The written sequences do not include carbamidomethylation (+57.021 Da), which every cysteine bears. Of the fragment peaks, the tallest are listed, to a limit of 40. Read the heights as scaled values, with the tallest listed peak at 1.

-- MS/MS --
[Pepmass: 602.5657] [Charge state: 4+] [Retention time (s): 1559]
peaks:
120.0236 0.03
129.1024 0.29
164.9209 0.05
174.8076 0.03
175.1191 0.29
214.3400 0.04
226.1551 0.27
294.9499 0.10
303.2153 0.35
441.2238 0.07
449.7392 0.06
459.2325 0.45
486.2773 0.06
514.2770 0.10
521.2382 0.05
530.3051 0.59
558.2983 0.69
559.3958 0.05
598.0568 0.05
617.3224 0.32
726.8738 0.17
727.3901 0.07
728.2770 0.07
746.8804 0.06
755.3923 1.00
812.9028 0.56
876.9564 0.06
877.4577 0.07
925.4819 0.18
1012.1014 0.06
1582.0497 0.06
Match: RGGSTVPKDGPVRPQNAEEEKR 0.90
Modified residues: none
Calculated mass: 2406.2364 Da
Error: -1.1 ppm
Share of listed intensity explained: 83%
Bond coverage: 8 of 21
From protein: Zinc transporter SLC39A7 (SLC39A7, Q92504)
Position in protein: 290-311
Organism: Homo sapiens
Observed mass: 2406.234 Da
Peak annotations: {"y1": 175.1191, "int(PK)": 226.1551, "y2": 303.2153, "b5-H2O": 441.2238, "b9 2+": 449.7392, "b5": 459.2325, "a6": 530.3051, "b6": 558.2983, "precursor-H2O 4+": 598.0568, "y16 3+": 617.3224, "y12 2+": 726.8738, "y13-NH3 2+": 746.8804, "y13 2+": 755.3923, "y14 2+": 812.9028, "y15 2+": 876.9564, "y15 2+ 13C": 877.4577, "y16 2+": 925.4819}

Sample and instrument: The biological source of the sample is Homo sapiens. Proteins were subjected to digestion with trypsin. Fragmentation technique: HCD.